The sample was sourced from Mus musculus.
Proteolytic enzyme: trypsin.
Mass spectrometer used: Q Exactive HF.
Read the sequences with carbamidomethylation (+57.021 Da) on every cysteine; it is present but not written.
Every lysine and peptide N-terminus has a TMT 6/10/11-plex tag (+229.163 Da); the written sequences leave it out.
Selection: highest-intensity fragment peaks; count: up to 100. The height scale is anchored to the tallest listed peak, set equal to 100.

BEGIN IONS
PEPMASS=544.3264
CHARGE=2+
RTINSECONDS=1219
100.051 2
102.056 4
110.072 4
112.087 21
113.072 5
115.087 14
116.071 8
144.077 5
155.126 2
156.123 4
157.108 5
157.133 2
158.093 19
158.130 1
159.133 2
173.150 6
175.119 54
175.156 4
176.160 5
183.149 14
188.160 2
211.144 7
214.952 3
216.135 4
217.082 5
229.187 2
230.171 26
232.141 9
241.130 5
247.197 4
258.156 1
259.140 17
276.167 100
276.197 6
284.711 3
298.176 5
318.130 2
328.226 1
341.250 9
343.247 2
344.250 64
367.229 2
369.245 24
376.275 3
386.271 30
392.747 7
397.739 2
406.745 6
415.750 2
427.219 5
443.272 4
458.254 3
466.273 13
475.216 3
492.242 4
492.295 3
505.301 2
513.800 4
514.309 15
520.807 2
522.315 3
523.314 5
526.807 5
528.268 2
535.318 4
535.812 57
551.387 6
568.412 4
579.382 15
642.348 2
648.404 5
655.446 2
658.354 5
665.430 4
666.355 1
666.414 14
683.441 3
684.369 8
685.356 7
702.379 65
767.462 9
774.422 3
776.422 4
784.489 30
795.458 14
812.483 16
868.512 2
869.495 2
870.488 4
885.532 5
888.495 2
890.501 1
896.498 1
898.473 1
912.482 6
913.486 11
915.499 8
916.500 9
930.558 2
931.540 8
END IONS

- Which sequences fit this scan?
  RPISETR, probability 0.98

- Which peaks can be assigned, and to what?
  imm(E) 102.06, imm(R-17) 112.09, y1-18 157.11, y1-17 158.09, y1 175.12, int(PI-28) 183.15, int(PI) 211.14, int(SE) 217.08, whole tag 230.17, y2-18 258.16, y2-17 259.14, y2 276.17, int(PIS) 298.18, int(SET) 318.13, b1 386.27, b5-18^2+ 397.74, b5^2+ 406.75, int(PISE) 427.22, y4-17 475.22, y4 492.24, int(PISET) 528.27, precursor-18^2+ 535.32, precursor-17^2+ 535.81, a3 568.41, b3-17 579.38, a4 655.45, b4-18 665.43, b4-17 666.41, b4 683.44, y6-18 684.37, y6-17 685.36, y6 702.38, a5 784.49, b5-17 795.46, b5 812.48, b6-17 896.50

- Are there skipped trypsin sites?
  Count: 0.

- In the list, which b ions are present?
  b1, b4 and b5.

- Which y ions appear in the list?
  y1, y2, y4 and y6.